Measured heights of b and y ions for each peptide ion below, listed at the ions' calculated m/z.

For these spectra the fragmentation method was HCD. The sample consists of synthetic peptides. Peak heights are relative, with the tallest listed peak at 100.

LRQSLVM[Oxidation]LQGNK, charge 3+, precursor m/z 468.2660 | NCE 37
{147.113, 15.00%} y1
{243.145, 8.00%} b4(2+)
{261.156, 12.00%} y2
{270.192, 11.00%} b2
{299.687, 3.00%} b5(2+)
{318.177, 38.99%} y3
{398.251, 9.00%} b3
{446.236, 18.99%} y4
{485.283, 66.99%} b4
{559.320, 31.01%} y5
{598.367, 100.00%} b5
{697.436, 42.99%} b6
{706.355, 18.01%} y6
{805.424, 3.00%} y7
{844.471, 7.00%} b7

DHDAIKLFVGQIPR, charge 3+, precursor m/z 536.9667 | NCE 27
{253.093, 48.49%} b2
{272.172, 12.12%} y2
{368.120, 12.12%} b3
{385.256, 9.09%} y3
{397.214, 15.15%} b7(2+)
{408.740, 6.06%} y7(2+)
{439.157, 18.18%} b4
{470.748, 21.22%} b8(2+)
{513.314, 12.12%} y4
{520.282, 12.12%} b9(2+)
{529.329, 12.12%} y9(2+)
{552.241, 33.33%} b5
{570.336, 100.00%} y5
{585.872, 3.03%} y10(2+)
{621.390, 12.12%} y11(2+)
{669.404, 54.54%} y6
{678.904, 48.49%} y12(2+)
{680.336, 9.09%} b6
{793.420, 6.06%} b7
{816.473, 33.33%} y7
{929.557, 12.12%} y8
{940.489, 3.03%} b8

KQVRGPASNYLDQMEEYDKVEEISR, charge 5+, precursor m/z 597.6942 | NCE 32
{175.119, 26.00%} y1
{257.161, 2.00%} b2
{262.151, 14.00%} y2
{369.224, 4.00%} b7(2+)
{375.235, 16.00%} y3
{380.196, 1.00%} y9(3+)
{412.741, 5.00%} b8(2+)
{430.745, 11.00%} y7(2+)
{469.762, 73.00%} b9(2+)
{488.259, 14.00%} y8(2+)
{504.278, 20.00%} y4
{512.330, 2.00%} b4
{530.268, 2.00%} b14(3+)
{551.294, 100.00%} b10(2+)
{569.791, 24.00%} y9(2+)
{607.836, 24.00%} b11(2+)
{633.320, 43.99%} y5
{634.312, 37.99%} y10(2+)
{665.349, 42.99%} b12(2+)
{698.833, 47.00%} y11(2+)
{729.378, 28.00%} b13(2+)
{732.389, 35.01%} y6
{764.353, 27.00%} y12(2+)
{794.899, 6.00%} b14(2+)
{859.420, 2.00%} b15(2+)
{860.484, 14.00%} y7
{885.896, 12.00%} y14(2+)
{938.517, 11.00%} b9
{975.511, 12.00%} y8
{1138.574, 6.00%} y9
{1267.616, 3.00%} y10

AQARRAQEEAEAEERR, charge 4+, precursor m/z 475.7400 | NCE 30
{166.114, 33.33%} y2(2+)
{230.635, 100.00%} y3(2+)
{330.675, 50.00%} y5(2+)
{620.805, 33.33%} b11(2+)
{720.845, 33.33%} b13(2+)

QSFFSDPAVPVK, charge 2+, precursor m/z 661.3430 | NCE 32
{147.113, 15.00%} y1
{216.098, 11.00%} b2
{246.181, 5.00%} y2
{305.700, 1.00%} y6(2+)
{343.234, 100.00%} y3
{363.166, 8.00%} b3
{442.302, 6.00%} y4
{610.392, 39.99%} y6
{725.419, 6.00%} y7
{812.451, 16.00%} y8
{959.520, 9.00%} y9
{1106.588, 6.00%} y10
{1193.620, 2.00%} y11

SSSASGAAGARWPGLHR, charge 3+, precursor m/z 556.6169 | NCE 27
{175.071, 21.00%} b2
{175.119, 9.00%} y1
{262.103, 3.00%} b3
{290.172, 2.00%} y5(2+)
{333.140, 3.00%} b4
{420.173, 2.00%} b5
{461.262, 3.00%} y7(2+)
{482.283, 1.00%} y4
{496.780, 2.00%} y8(2+)
{525.291, 14.00%} y9(2+)
{560.810, 23.00%} y10(2+)
{579.336, 4.00%} y5
{596.328, 13.00%} y11(2+)
{624.839, 60.01%} y12(2+)
{668.355, 99.02%} y13(2+)
{703.874, 48.00%} y14(2+)
{747.390, 100.00%} y15(2+)
{790.906, 10.00%} y16(2+)

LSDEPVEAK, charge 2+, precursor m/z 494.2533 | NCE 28
{147.113, 4.00%} y1
{201.123, 43.99%} b2
{218.150, 10.00%} y2
{316.150, 11.00%} b3
{347.193, 6.00%} y3
{437.711, 3.00%} y8(2+)
{445.193, 7.00%} b4
{446.261, 2.00%} y4
{543.314, 56.01%} y5
{672.356, 20.00%} y6
{770.357, 2.00%} b7
{787.383, 91.99%} y7
{874.415, 100.00%} y8

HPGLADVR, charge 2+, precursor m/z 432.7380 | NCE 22
{175.119, 2.00%} y1
{235.119, 39.99%} b2
{274.187, 100.00%} y2
{364.208, 56.01%} y7(2+)
{460.251, 2.00%} y4
{591.289, 37.01%} b6
{630.357, 29.00%} y6
{727.410, 28.00%} y7

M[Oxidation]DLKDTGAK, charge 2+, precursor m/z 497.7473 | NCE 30
{147.113, 99.02%} y1
{218.150, 12.00%} y2
{263.070, 62.99%} b2
{275.171, 13.00%} y3
{366.716, 71.00%} y7(2+)
{376.154, 38.99%} b3
{376.219, 100.00%} y4
{491.246, 66.99%} y5
{619.341, 58.01%} y6
{732.425, 54.00%} y7
{847.452, 20.00%} y8
{848.382, 13.00%} b8

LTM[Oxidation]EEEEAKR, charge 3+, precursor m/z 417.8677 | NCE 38
{175.119, 100.00%} y1
{187.629, 16.00%} y3(2+)
{215.139, 14.00%} b2
{303.214, 23.00%} y2
{362.174, 5.00%} b3
{374.251, 60.99%} y3
{381.193, 5.00%} y6(2+)
{445.714, 7.00%} y7(2+)
{491.217, 2.00%} b4
{503.294, 50.98%} y4
{519.232, 6.00%} y8(2+)
{632.336, 73.00%} y5
{761.379, 75.98%} y6
{890.421, 91.99%} y7